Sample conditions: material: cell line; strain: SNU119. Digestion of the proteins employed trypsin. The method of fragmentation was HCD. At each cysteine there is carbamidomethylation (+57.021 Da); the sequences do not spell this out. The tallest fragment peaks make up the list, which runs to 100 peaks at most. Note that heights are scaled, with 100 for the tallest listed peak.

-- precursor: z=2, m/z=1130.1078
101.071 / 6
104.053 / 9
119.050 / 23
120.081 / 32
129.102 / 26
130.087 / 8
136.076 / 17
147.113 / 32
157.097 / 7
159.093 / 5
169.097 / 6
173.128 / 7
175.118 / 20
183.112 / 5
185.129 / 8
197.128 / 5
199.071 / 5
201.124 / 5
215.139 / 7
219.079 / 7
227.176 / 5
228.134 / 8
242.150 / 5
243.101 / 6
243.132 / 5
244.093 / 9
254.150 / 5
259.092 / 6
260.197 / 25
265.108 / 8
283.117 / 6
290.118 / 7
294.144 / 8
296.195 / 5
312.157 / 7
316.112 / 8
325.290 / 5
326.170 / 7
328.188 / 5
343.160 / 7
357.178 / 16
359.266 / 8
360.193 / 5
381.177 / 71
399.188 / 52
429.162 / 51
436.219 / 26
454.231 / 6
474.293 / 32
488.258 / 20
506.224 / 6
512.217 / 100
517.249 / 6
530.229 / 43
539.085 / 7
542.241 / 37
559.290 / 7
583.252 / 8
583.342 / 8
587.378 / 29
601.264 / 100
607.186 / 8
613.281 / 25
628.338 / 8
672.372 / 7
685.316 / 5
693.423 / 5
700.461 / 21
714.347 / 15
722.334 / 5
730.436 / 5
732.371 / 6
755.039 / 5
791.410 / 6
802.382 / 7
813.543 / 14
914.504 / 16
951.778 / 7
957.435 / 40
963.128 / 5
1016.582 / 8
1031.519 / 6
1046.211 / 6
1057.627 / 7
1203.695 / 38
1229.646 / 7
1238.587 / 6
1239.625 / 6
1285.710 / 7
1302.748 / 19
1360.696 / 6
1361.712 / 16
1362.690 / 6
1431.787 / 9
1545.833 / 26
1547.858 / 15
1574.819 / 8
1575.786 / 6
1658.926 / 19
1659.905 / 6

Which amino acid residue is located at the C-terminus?
That is lysine (K).

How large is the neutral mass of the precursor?
The neutral mass is 2258.201 Da, from (m/z − 1.00728) × 2.

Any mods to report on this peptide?
Yes. The peptide carries the following: cyclisation to pyroglutamate on the N-terminus.

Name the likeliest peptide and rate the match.
[-17.0265]-QTVSMAINEVFNELILDVLK - secure, 99%

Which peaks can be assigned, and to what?
ion	m/z
b6	601.264
b5-H2O	512.217
b4-H2O	381.177
b4	399.188
b5	530.229
b9	957.435
y10	1203.695
y1	147.113
y4	474.293
imm F	120.081
y5	587.378
y1-H2O	129.102
y13	1545.833
y2	260.197
y6	700.461
y14	1658.926
y11	1302.748
int INE	357.178
b7	714.347
y7	813.543
int NE	244.093
imm M	104.053
y12	1431.787
int AI	185.129
y1-NH3	130.087
y3	359.266
int IN	228.134
b3-H2O	294.144
b6-H2O	583.252
int EL-CO	215.139
b3	312.157
int SM	219.079
int NEV	343.160
int TV-CO	173.128
int SMA	290.118
imm Q	101.071
int TV	201.124
int EL	243.132
int LI	227.176
int LDV	328.188
int TV-H2O	183.112

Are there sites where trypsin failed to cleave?
No missed cleavages.

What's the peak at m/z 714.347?
The ion at m/z 714.347 is b7, corresponding to the first 7 residues (QTVSMAI), charge 1+.

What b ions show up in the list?
b3, b4, b5, b6, b7 and b9.